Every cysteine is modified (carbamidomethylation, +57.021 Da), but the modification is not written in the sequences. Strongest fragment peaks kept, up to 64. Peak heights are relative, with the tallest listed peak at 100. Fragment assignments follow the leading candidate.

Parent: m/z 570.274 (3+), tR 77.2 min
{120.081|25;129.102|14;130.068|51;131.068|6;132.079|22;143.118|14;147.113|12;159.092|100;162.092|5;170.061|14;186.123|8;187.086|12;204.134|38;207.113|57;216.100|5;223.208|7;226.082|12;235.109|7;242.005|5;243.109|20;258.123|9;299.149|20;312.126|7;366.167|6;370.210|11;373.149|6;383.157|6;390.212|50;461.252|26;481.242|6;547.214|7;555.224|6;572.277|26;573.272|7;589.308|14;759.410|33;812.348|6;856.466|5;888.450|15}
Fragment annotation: {"immonium W": 159.092, "a2": 207.113, "y3": 390.212, "y2": 204.134, "y7": 759.410, "y4": 461.252, "y5-17": 572.277, "immonium F": 120.081, "NQ internal": 243.109, "y8": 888.450, "y1-18": 129.102, "y5": 589.308, "y1": 147.113, "GLQA internal": 370.210, "AW internal": 258.123, "y2-18": 186.123, "b2": 235.109, "b5-17": 547.214, "WEG internal": 373.149}
Proposed sequence: SFNQSAWEGLQAWGK (99%)
Chemical formula: C78H109N21O23
Intensity explained: 68%
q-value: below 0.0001
Protein match: Lipoprotein (SP_0845, A0A0H2UPF3)
Residues: 53-67
Organism: Streptococcus pneumoniae
Measured neutral mass: 1707.800 Da
Stretches of unproven order: S1-F2, N3-W7, G9-L10

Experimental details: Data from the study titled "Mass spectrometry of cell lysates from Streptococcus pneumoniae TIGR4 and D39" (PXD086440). The study's record names Streptococcus pneumoniae TIGR4 and Streptococcus pneumoniae D39. Sample details: strain: TIGR4; genotype: wild type; material: cell lysate; extract: size-exclusion fractions 4-5, >10 kDa, SDS-PAGE band. Proteolytic enzyme: trypsin. The data come from Q Exactive HF.